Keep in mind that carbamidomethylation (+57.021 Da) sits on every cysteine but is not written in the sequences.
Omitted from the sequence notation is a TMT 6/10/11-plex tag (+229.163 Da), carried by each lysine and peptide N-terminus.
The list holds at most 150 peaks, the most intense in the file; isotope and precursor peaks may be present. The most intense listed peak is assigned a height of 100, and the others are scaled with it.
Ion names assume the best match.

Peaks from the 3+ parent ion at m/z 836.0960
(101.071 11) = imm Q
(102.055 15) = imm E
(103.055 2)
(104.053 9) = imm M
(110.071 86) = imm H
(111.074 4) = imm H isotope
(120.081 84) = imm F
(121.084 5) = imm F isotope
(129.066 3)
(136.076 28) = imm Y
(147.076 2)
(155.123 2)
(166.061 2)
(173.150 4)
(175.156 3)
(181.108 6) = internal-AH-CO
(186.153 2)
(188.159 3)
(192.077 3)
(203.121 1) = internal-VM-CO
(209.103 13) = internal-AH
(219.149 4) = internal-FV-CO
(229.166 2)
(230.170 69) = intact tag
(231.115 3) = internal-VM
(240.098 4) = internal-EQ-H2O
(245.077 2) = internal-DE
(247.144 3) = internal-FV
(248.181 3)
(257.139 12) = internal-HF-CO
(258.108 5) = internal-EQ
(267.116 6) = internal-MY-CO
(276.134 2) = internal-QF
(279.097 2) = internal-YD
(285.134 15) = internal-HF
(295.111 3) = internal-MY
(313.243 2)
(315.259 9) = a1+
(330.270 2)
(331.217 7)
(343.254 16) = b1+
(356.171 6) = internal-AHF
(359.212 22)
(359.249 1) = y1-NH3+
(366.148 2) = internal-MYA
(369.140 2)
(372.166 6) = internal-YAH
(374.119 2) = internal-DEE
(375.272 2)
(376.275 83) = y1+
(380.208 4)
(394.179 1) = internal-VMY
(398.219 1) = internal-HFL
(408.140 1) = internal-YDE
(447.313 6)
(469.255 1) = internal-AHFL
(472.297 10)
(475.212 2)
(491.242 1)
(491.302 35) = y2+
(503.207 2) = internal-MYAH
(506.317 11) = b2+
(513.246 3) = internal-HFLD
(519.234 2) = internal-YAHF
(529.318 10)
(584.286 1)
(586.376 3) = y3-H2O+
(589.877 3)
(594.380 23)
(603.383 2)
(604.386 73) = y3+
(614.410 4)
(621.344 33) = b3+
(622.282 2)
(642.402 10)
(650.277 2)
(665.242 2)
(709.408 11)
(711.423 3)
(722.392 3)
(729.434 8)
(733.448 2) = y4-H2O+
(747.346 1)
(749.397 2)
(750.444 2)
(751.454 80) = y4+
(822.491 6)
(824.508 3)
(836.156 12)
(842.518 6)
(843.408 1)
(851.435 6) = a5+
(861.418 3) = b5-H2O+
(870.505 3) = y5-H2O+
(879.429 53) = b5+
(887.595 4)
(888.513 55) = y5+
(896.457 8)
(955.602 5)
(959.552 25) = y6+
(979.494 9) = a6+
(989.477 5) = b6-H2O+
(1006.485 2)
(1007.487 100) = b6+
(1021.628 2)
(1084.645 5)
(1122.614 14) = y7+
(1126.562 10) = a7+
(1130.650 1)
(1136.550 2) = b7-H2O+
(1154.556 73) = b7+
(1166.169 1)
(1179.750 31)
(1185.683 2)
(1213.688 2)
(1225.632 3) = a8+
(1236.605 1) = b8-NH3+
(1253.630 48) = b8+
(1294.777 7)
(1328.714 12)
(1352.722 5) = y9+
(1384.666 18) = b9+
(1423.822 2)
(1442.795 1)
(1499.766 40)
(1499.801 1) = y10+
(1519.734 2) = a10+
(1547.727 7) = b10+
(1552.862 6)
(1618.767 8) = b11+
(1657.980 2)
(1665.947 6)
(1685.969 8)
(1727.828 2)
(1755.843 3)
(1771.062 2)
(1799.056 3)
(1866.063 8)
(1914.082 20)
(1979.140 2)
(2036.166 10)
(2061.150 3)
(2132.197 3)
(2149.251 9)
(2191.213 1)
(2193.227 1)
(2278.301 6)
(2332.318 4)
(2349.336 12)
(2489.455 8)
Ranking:
1. IYDEEQFVMYAHFLDK: near certain, 99%
PTMs: only the fixed ones; Formula: C112[13C]8H174N22[15N]2O32S; Calculated mass: 2505.2656 Da; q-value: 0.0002; From protein: Similar to poly (Glycerol-phosphate) alpha-glucosyltransferase (SAV0564, A0A0H3JXW0); Organism: Staphylococcus aureus; Residues the ladder does not order: none

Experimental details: organism=Staphylococcus aureus. The peptides come from proteins digested with trypsin. Measurements were performed with Q Exactive as the instrument.